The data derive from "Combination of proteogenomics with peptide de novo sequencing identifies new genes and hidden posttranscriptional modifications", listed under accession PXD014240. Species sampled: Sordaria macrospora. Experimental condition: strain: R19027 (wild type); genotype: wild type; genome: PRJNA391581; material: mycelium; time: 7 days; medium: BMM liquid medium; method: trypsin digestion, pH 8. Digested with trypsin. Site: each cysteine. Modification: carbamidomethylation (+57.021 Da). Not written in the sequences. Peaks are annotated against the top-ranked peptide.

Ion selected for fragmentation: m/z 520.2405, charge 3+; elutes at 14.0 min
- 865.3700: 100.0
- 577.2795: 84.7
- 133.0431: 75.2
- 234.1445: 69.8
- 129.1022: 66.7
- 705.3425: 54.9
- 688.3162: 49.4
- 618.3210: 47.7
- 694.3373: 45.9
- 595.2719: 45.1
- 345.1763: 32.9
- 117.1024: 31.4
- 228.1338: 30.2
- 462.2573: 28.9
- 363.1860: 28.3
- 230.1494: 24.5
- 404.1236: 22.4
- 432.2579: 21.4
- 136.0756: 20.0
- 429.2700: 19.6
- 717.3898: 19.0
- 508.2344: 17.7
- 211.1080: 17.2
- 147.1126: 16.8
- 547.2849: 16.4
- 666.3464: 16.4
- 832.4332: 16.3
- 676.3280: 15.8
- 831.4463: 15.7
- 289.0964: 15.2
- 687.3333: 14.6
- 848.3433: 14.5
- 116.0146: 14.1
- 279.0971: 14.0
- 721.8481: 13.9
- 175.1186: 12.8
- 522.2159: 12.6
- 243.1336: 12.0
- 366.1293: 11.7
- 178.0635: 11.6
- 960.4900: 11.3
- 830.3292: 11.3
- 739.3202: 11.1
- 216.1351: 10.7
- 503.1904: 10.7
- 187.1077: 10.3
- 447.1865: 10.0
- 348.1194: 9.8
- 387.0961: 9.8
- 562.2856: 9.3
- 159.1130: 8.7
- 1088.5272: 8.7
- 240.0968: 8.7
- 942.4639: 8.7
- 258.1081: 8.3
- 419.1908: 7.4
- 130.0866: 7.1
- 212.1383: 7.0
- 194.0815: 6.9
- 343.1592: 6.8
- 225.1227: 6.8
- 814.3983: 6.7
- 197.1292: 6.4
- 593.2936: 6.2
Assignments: 147.1126 y1 +K, 234.1445 y2 +S, 363.1860 y3 +E, 462.2573 y4 +V, 577.2795 y5 +D, 705.3425 y6 +Q, 865.3700 y7 +C, 230.1494 b2 +TK, 508.2344 b4 +YD, 595.2719 b5 +S, 694.3373 b6 +V, 129.1022 y1-H2O, 130.0866 y1-NH3, 216.1351 y2-H2O, 345.1763 y3-H2O, 687.3333 y6-H2O, 688.3162 y6-NH3, 848.3433 y7-NH3, 212.1383 b2-H2O, 676.3280 b6-H2O, 666.3464 a6, 159.1130 internal SV-CO, 187.1077 internal SV, 279.0971 internal YD, 289.0964 internal CQ, 343.1592 internal QDV, 348.1194 internal YDS-H2O, 366.1293 internal YDS, 404.1236 internal CQD, 503.1904 internal VCQD, 133.0431 imm C(cam), 136.0756 imm Y
Best hit: TKYDSVCQDVESK
Match probability: 99%
Monoisotopic mass: 1557.6981 Da
Precursor error: +1.0 ppm
Bond coverage: 10 of 12
Source protein: Protein BZZ1 (SMACR_03228, A0A8S8ZU97)
Species: Sordaria macrospora
Probable second peptide in the scan: VQELEQNVADKER (3+, m/z 519.93): 175.1186 y1, 228.1338 b2, 432.2579 y3, 547.2849 y4, 618.3210 y5, 717.3898 y6, 1088.5272 y9